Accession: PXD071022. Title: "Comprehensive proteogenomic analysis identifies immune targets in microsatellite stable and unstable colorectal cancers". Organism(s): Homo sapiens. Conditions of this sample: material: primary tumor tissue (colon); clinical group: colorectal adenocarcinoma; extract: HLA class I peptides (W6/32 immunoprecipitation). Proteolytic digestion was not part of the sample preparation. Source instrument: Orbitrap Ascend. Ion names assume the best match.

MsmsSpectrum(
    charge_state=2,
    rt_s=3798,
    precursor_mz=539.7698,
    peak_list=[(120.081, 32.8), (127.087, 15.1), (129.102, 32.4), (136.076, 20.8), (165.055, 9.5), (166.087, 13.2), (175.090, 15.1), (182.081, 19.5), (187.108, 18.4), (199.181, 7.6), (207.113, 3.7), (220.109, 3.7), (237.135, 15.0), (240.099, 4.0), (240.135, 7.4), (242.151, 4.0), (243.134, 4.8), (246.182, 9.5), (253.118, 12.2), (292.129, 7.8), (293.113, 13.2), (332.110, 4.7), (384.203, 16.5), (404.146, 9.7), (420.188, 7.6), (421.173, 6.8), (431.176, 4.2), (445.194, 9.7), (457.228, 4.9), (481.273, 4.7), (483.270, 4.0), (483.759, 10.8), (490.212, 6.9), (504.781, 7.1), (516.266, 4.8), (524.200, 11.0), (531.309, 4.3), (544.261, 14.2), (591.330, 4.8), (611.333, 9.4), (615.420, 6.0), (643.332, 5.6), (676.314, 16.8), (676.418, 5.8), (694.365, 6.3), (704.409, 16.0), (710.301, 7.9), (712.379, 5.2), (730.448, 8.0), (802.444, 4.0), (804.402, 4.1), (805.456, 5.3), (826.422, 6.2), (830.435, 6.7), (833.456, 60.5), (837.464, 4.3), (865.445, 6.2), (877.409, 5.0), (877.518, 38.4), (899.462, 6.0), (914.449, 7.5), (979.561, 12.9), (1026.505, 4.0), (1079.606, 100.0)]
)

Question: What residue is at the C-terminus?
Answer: Phenylalanine, i.e. F.

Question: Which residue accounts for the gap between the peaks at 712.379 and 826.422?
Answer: The spacing of 114.043 matches asparagine (N), whose residue mass is 114.043.

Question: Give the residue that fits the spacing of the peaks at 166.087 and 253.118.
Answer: With a residue mass of 87.032, serine (S) matches the gap of 87.031.

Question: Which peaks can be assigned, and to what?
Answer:
mz,ion
120.081,immonium F
166.087,y1
237.135,b2
253.118,y2
384.203,b3
457.228,b8++
483.270,b4
611.333,b5
694.365,b6-H2O
712.379,b6
826.422,b7

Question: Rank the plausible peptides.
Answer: VHFVQTNSF 99%

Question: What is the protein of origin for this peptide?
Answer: CDK5 regulatory subunit-associated protein 2 (CDK5RAP2, Q96SN8), residues 834 to 842.